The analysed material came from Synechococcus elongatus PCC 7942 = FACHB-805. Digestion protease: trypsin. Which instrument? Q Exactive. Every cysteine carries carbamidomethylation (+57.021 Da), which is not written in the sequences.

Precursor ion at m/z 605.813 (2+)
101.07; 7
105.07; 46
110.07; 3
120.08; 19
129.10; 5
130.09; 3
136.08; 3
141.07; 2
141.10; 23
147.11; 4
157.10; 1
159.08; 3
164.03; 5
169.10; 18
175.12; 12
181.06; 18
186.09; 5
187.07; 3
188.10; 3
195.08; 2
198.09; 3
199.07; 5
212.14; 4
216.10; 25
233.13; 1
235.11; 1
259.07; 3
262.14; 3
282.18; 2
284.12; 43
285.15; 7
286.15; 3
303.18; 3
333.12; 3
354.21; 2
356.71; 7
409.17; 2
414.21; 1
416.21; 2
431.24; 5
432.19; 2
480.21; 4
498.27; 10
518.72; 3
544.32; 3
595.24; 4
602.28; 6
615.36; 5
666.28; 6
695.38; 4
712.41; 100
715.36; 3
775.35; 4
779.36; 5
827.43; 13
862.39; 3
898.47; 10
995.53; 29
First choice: SQPADPALQQR
Probability: 99%
Modified residues: none
Molecular formula: C50H83N17O18
Calculated mass: 1209.6102 Da
Cleavages seen: 9 of 10
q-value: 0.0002
Precursor neutral mass: 1209.611 Da
Order not fixed by the main ion series: S1-Q2
Peak identities:
101.07; 7 imm. Q
105.07; 46 unknown
110.07; 3 unknown
120.08; 19 unknown
129.10; 5 unknown
130.09; 3 unknown
136.08; 3 unknown
141.07; 2 unknown
141.10; 23 internal PA-CO
147.11; 4 unknown
157.10; 1 unknown
159.08; 3 internal AD-CO
164.03; 5 unknown
169.10; 18 internal PA
175.12; 12 y1+
181.06; 18 unknown
186.09; 5 unknown
187.07; 3 internal AD
188.10; 3 a2+
195.08; 2 unknown
198.09; 3 b2-H2O+
199.07; 5 b2-NH3+
212.14; 4 unknown
216.10; 25 b2+
233.13; 1 unknown
235.11; 1 unknown
259.07; 3 unknown
262.14; 3 unknown
282.18; 2 internal PAL
284.12; 43 internal PAD
285.15; 7 a3+
286.15; 3 y2-NH3+
303.18; 3 y2+
333.12; 3 unknown
354.21; 2 unknown
356.71; 7 y6++
409.17; 2 unknown
414.21; 1 y3-NH3+
416.21; 2 unknown
431.24; 5 y3+
432.19; 2 unknown
480.21; 4 unknown
498.27; 10 y9++
518.72; 3 unknown
544.32; 3 y4+
595.24; 4 unknown
602.28; 6 unknown
615.36; 5 y5+
666.28; 6 unknown
695.38; 4 y6-NH3+
712.41; 100 y6+
715.36; 3 unknown
775.35; 4 unknown
779.36; 5 unknown
827.43; 13 y7+
862.39; 3 unknown
898.47; 10 y8+
995.53; 29 y9+